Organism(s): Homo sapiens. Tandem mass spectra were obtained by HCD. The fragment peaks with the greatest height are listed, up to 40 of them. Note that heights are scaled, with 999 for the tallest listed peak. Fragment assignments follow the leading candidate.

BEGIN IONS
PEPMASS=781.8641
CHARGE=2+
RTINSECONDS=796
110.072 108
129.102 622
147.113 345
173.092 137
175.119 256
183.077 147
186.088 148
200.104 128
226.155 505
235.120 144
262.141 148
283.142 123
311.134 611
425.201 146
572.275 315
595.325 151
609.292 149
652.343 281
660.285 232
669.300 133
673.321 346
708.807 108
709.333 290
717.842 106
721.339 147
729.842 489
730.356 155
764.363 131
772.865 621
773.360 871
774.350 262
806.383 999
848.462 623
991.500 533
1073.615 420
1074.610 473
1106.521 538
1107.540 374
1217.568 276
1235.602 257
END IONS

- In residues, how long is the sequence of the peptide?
  13 residues in total.

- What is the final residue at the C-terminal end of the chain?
  Lysine, K.

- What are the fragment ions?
  y1 +K 147.113 | y2 +D 262.141 | y3 +Y 425.201 | y4 +F 572.275 | y5 +H 709.333 | y6 +P 806.383 | y8 +GK 991.500 | y9 +N[+0.9840] 1106.521 | b12++ 708.807 | y1-H2O 129.102 | y10-NH3 1217.568 | y10-NH3++ 609.292 | y11-NH3++ 673.321 | b2-H2O 183.077 | b3-H2O 311.134 | a2 173.092 | p-H2O++ 772.865 | p-NH3++ 773.360 | AQ internal 200.104 | KP internal 226.155 | PH internal 235.120 | imm. H 110.072

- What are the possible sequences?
  EAQQN[+0.9840]GKPHFYDK (very high, 99%)

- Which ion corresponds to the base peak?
  Peak m/z 806.383 -> y6: the last 6 residues (PHFYDK), charge 1+.